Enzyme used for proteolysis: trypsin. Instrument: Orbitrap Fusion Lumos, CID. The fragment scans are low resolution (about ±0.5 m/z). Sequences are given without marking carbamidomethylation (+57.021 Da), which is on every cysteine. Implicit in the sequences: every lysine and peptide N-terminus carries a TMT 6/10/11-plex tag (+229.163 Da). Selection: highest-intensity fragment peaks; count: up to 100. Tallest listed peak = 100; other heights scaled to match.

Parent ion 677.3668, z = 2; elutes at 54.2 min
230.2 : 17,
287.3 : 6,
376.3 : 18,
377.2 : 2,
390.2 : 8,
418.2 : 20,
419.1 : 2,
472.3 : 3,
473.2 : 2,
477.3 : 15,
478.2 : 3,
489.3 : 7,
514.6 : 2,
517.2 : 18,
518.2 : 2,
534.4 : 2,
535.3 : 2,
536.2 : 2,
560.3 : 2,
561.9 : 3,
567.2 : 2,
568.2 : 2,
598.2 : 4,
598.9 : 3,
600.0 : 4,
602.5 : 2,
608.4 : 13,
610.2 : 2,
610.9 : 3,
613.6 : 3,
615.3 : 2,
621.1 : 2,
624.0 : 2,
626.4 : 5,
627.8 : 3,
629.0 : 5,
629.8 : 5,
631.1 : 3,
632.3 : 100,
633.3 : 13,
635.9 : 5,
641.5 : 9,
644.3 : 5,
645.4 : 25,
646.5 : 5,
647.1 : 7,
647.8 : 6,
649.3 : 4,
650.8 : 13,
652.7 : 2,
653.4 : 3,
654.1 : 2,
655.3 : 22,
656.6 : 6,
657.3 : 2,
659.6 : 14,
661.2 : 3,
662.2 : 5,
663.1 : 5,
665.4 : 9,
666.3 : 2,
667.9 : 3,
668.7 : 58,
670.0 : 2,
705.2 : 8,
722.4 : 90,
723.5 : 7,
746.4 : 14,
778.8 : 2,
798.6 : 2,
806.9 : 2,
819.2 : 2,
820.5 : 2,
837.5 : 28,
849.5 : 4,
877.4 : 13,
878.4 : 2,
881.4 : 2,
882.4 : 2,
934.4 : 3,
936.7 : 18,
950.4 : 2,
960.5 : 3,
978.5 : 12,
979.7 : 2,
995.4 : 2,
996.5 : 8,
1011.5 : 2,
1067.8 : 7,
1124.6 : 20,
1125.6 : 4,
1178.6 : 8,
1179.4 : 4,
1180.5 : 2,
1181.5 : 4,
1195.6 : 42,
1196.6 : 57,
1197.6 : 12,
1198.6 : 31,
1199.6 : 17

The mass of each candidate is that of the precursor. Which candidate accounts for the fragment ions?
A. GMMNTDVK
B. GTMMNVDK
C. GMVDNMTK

Select C (GMVDNMTK).

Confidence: 0.99
Fragment assignments:
- 287.3: b1
- 376.3: y1
- 377.2: y1 iso1
- 390.2: a2
- 418.2: b2
- 419.1: b2 iso1
- 477.3: y2
- 478.2: y2 iso1
- 489.3: a3
- 517.2: b3
- 518.2: b3 iso1
- 608.4: y3
- 632.3: b4
- 633.3: b4 iso1
- 668.7: parent-H2O^2
- 722.4: y4
- 723.5: y4 iso1
- 746.4: b5
- 820.5: y5-NH3
- 837.5: y5
- 877.4: b6
- 878.4: b6 iso1
- 936.7: y6
- 960.5: b7-H2O
- 978.5: b7